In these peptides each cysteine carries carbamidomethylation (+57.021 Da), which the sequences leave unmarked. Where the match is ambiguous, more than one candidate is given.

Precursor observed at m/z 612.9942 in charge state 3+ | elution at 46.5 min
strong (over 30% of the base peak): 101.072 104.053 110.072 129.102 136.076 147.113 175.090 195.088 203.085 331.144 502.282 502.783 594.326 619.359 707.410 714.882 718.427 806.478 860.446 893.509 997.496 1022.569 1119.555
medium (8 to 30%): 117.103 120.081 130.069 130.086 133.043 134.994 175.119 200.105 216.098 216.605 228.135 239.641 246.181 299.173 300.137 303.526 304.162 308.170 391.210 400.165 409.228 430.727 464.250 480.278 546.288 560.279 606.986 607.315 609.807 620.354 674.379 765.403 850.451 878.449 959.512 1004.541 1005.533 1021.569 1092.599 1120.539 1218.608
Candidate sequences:
  HGLTPIVCVGEKLEER (confidence 0.99)
Molecular formula: C79H133N23O25S
Calculated monoisotopic mass: 1835.9564 Da
Intensity explained: 33%
Bonds covered: 12 of 15
Annotated peaks:
110.07: Imm-H
133.04: Imm-C(cam)
175.12: y1
195.09: b2
304.16: y2
308.17: b3
391.21: b4-H2O
430.73: y7++
546.29: y4
560.28: y9++
606.99: prec-H2O+++
607.32: prec-NH3+++
609.81: y10++
619.36: b6
674.38: y5
714.88: y12++
718.43: b7
765.40: y13++
850.45: y15++
860.45: y7
878.45: b8
959.51: y8
1119.56: y9
1218.61: y10

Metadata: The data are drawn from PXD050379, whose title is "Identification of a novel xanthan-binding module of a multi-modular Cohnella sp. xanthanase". Organism(s): Cohnella sp. Recorded for this sample: strain: 56 VKM B-36720; genome: JAZDQE000000000; material: culture supernatant (secretome); extract: in-gel tryptic digest. Digestion was done with trypsin. The peptide ions were fragmented by HCD; the mass spectrometer was Q Exactive HF.